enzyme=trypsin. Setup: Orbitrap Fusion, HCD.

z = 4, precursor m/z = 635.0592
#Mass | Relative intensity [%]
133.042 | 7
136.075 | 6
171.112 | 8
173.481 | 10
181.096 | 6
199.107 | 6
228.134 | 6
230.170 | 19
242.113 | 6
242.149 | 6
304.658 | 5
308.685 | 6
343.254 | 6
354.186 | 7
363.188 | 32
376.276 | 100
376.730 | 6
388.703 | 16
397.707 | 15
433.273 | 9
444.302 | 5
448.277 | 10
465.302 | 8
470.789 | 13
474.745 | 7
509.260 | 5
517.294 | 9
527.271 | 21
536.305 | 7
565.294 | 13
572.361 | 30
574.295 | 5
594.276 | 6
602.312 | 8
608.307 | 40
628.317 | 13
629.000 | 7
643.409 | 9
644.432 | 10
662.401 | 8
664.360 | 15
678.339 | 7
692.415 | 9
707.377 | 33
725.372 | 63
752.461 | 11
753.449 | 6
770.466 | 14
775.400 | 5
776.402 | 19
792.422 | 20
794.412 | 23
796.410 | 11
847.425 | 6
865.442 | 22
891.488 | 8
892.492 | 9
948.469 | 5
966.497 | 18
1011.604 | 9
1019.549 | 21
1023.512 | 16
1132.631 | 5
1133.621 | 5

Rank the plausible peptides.
[+229.1629]-FAC[+57.0215]VSATGPTC[+57.0215]TASTAPTC[+47.9847]K[+229.1629] (confidence 90%)

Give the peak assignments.
C(cam) immonium at 133.042, internal PT-CO at 171.112, internal PT-H2O at 181.096, internal PT at 199.107, intact tag at 230.170, y4-H2O++ at 354.186, y4++ at 363.188, y1 at 376.276, b2 at 448.277, y2-H2O at 509.260, y2 at 527.271, b3 at 608.307, y3 at 628.317, b4 at 707.377, y4 at 725.372, b5-H2O at 776.402, b5 at 794.412, y5 at 796.410, b6-H2O at 847.425, b6 at 865.442, b7 at 966.497, b8 at 1023.512

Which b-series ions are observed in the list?
b2, b3, b4, b5, b6, b7 and b8.